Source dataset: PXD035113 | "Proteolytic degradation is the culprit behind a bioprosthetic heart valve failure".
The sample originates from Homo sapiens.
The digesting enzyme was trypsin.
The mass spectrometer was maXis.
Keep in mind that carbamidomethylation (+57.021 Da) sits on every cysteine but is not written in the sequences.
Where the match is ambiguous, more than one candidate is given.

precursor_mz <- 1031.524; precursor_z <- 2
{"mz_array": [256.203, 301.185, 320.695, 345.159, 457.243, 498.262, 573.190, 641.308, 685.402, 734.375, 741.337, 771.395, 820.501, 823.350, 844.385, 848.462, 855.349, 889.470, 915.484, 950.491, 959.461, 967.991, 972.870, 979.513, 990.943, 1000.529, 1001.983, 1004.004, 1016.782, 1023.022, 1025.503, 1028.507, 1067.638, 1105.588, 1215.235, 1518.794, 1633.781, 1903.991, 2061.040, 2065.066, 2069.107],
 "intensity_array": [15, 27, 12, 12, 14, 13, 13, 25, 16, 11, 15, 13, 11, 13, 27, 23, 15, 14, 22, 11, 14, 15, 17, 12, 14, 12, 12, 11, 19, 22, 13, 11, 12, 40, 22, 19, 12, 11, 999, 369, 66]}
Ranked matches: unidentified
Observed mass: 2061.033 Da